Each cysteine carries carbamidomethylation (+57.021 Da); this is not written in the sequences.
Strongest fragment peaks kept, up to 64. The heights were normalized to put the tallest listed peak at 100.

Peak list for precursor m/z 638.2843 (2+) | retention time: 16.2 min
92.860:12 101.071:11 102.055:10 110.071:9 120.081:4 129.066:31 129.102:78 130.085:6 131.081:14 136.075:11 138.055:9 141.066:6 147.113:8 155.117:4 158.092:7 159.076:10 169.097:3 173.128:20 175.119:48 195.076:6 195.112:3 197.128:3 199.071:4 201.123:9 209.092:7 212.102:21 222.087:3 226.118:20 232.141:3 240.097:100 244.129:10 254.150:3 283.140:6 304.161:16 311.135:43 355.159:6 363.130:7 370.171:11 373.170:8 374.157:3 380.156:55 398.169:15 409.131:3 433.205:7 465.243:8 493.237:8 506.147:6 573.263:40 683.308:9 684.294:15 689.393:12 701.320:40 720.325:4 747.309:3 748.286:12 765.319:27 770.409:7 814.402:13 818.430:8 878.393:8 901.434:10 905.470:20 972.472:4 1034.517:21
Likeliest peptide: (pyro)-QQASIQGM(ox)EER
Certainty: 99%
Runners-up: none
Mass error: -1.6 ppm | Matched intensity: 60% | Backbone bonds with an ion: 7 of 10 | Protein match: Methanol dehydrogenase [cytochrome c] subunit 2 (LMG27198_46110, A0A9W6LUL7) | Protein positions: 63-73 | Measured neutral mass: 1274.554 Da | Stretches of unproven order: Q1-Q2, Q6-M8
Annotation: 101.071 immonium Q, 102.055 immonium E, 131.081 int(AS-CO), 141.066 int(AS-H2O), 158.092 y1-NH3, 159.076 int(AS), 173.128 int(SI-CO), 175.119 y1, 201.123 int(SI), 212.102 a2, 222.087 b2-H2O, 240.097 b2, 283.140 a3, 304.161 y2, 311.135 b3, 370.171 a4, 374.157 y6-H2O++, 380.156 b4-H2O, 398.169 b4, 433.205 y3, 493.237 b5-H2O, 573.263 y5-CH4SO, 701.320 y6-CH4SO, 747.309 y6-H2O, 748.286 y6-NH3, 765.319 y6, 814.402 y7-CH4SO, 901.434 y8-CH4SO, 972.472 y9-CH4SO

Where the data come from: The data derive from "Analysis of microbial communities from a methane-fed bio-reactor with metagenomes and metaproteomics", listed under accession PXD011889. Conditions of this sample: organism: bioreactor microbial community (Methylocystis, Pseudoxanthomonas, Meiothermus); treatment: methane with selenate as electron acceptor. The digesting enzyme was trypsin. Tandem mass spectra were obtained on Q Exactive Plus by means of HCD fragmentation.